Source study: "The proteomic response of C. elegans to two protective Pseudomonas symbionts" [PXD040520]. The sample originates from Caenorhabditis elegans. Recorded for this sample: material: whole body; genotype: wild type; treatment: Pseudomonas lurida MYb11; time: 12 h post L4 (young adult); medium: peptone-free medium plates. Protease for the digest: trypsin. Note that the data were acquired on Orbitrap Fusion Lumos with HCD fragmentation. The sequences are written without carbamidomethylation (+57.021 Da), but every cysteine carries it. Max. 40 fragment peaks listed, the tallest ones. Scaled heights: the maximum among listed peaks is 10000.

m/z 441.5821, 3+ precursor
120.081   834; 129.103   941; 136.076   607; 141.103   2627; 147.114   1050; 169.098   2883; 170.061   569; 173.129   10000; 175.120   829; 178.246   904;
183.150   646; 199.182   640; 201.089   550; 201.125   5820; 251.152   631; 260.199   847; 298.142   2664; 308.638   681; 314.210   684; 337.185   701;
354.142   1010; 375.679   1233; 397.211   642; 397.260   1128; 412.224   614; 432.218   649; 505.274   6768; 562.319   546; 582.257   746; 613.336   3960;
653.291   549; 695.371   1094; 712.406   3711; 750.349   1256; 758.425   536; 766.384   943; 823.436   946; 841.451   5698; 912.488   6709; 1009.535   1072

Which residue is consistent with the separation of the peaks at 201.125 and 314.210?
Gap of 113.085 observed, consistent with residue mass 113.084 for leucine or isoleucine (L/I).

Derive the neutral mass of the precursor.
1321.724 Da, from (m/z − 1.00728) × 3.

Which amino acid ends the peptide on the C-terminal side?
Lysine, written K.

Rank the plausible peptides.
1. SLIPAEVSEHLK 0.99

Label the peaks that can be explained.
129.103 y1-H2O, 141.103 internal PA-CO, 147.114 y1, 169.098 internal PA, 173.129 a2, 201.089 internal AE, 201.125 b2, 251.152 internal HL, 260.199 y2, 298.142 internal PAE, 314.210 b3, 337.185 y9 3+, 354.142 internal SEH, 397.211 internal PAEV, 397.260 y3, 412.224 y7-H2O 2+, 505.274 y9 2+, 613.336 y5, 695.371 y6-NH3, 712.406 y6, 823.436 y7-H2O, 841.451 y7, 912.488 y8, 1009.535 y9